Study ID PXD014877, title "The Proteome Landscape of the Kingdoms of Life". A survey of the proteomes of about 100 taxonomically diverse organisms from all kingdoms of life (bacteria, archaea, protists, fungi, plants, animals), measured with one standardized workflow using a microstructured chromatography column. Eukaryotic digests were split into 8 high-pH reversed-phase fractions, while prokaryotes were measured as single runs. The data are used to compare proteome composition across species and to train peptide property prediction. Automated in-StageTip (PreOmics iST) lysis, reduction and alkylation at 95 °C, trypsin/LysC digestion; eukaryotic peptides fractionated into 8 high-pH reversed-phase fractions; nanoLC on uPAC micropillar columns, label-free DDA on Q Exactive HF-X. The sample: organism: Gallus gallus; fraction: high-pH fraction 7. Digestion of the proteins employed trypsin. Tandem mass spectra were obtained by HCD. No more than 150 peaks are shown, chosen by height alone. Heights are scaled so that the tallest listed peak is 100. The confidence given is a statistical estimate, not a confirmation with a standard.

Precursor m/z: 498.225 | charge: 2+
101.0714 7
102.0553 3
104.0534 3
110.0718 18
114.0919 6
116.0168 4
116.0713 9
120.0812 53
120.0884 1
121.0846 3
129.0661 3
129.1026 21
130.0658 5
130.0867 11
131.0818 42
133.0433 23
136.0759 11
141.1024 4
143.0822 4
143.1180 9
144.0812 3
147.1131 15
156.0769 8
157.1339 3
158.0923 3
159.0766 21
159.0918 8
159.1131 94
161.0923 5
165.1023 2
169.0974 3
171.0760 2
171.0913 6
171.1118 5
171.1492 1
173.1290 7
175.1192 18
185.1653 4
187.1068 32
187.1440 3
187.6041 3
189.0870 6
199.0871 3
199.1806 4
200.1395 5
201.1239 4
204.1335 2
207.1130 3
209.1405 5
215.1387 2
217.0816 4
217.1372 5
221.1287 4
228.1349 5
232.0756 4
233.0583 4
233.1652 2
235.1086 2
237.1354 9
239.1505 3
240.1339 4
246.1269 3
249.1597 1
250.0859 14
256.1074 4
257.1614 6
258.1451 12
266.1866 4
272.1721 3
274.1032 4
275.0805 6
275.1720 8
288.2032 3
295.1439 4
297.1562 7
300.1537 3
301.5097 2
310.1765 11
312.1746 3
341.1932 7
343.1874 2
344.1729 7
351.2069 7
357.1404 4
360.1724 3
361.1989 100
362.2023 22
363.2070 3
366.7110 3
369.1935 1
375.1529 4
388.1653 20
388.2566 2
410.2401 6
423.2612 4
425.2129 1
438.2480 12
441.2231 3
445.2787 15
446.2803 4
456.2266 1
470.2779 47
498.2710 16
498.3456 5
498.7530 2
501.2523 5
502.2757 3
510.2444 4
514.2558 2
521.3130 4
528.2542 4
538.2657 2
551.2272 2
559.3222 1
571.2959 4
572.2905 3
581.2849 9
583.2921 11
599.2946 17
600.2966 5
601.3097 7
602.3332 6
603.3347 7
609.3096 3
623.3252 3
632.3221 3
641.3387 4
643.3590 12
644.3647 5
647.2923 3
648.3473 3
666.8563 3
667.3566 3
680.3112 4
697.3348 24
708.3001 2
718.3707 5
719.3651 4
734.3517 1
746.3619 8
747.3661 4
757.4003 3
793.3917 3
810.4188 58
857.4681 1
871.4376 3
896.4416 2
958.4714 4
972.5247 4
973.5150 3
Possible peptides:
#1 HVFGSAFC(+57.02)A 55%
Explained peaks: [(110.0718, "Imm-H"), (120.0812, "Imm-F"), (121.0846, "Imm-F M+1"), (133.0433, "Imm-C(cam)"), (209.1405, "a2"), (232.0756, "y2-H2O"), (237.1354, "b2"), (250.0859, "y2"), (300.1537, "b6++"), (441.2231, "b4"), (510.2444, "b5-H2O"), (528.2542, "b5"), (571.2959, "a6"), (581.2849, "b6-H2O"), (599.2946, "b6"), (600.2966, "b6 M+1"), (718.3707, "a7"), (746.3619, "b7"), (747.3661, "b7 M+1")]